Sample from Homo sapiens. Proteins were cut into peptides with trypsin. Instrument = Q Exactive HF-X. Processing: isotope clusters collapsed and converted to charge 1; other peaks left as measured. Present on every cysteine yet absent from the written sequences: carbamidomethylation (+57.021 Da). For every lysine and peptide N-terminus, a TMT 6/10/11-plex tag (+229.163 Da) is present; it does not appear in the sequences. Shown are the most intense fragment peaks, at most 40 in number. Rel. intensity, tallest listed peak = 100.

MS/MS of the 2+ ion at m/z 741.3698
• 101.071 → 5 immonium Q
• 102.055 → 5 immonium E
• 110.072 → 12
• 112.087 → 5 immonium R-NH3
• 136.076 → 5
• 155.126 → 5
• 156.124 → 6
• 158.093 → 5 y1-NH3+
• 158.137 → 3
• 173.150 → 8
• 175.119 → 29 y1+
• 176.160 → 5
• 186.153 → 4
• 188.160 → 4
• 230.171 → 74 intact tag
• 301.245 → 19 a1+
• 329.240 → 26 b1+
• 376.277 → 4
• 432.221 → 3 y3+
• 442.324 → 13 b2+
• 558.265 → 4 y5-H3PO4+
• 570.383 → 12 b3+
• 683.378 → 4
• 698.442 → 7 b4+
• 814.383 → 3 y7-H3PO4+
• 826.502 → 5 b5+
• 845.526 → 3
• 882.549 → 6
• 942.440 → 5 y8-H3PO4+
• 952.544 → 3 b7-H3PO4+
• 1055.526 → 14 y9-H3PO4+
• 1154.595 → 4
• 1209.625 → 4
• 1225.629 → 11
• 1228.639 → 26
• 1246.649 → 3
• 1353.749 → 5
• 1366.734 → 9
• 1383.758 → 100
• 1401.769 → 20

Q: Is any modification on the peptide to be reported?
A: Yes, as follows: phosphorylation on S7.

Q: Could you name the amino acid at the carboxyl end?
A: R (arginine).

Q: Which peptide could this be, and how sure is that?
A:
- VLQQQGS(ph)QER | 0.99

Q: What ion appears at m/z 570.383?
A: It is b3+ at m/z 570.383: the first 3 residues (VLQ), charge 1+.